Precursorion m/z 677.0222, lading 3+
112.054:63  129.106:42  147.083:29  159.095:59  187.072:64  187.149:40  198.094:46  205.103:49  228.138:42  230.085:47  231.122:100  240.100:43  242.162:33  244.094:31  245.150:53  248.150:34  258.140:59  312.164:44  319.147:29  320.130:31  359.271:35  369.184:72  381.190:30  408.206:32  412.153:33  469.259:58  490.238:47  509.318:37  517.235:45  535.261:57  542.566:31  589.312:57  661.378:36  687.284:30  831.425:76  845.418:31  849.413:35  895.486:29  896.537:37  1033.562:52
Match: FTQSAVTNFGSGWTWLVK
Assignment confidence: 60%
Neutral mass: 2028.045 Da
Assignments:
b2-H2O	231.12
b8-H2O	831.43
SAV internal	258.14
b5	535.26
y9	1033.56
b5-H2O	517.24
b8	849.41
y3	359.27

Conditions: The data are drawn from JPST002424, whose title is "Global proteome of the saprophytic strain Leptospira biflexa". Sample details: organism: Leptospira biflexa; strain: serovar Patoc strain Patoc 1 (Paris); fraction: gel section 9. The digesting enzyme was trypsin. Acquisition was done on Q Exactive.